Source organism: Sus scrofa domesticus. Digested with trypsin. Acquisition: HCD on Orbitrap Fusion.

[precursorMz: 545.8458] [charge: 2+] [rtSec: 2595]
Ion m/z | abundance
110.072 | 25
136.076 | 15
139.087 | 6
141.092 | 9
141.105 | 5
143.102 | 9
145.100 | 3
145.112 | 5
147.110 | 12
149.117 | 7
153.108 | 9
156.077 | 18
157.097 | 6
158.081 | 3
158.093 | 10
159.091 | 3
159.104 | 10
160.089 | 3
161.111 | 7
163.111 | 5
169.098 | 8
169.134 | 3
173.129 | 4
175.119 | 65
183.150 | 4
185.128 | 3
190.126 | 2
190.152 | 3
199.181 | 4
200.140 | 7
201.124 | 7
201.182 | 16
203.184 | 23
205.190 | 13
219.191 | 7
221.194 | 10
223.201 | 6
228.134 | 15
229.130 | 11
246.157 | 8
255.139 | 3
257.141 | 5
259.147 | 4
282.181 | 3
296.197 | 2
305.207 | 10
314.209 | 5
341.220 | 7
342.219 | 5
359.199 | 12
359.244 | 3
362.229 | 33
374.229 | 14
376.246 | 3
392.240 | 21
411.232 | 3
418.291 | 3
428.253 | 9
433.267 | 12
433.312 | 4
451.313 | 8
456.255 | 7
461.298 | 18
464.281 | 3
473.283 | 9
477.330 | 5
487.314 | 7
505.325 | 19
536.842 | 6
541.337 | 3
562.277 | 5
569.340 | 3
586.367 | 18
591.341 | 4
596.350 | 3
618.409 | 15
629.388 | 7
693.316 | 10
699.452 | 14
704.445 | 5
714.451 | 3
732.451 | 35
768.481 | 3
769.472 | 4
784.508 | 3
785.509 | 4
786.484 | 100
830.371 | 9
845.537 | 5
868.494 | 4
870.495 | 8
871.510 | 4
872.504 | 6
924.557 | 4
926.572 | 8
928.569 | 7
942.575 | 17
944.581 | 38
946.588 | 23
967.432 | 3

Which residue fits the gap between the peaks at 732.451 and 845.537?
The gap is 113.086, which matches leucine or isoleucine (L/I), residue mass 113.084.

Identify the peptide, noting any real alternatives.
- [+304.2054]-SILNIAR | firm, 99%

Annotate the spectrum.
175.119 y1+; 246.157 y2+; 359.244 y3+; 473.283 y4+; 586.367 y5+; 699.452 y6+; 392.240 b1+; 505.325 b2+; 618.409 b3+; 732.451 b4+; 845.537 b5+; 158.093 y1-NH3+; 229.130 y2-NH3+; 342.219 y3-NH3+; 456.255 y4-NH3+; 569.340 y5-NH3+; 487.314 b2-H2O+; 714.451 b4-H2O+; 477.330 a2+; 536.842 prec-H2O++; 341.220 ILN internal

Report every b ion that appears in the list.
b1, b2, b3, b4 and b5.

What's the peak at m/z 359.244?
Ion: y3+. m/z: 359.244. Corresponds to the last 3 residues (IAR), charge 1+.

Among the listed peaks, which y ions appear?
y1, y2, y3, y4, y5 and y6.

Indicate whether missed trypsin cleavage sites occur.
It has none.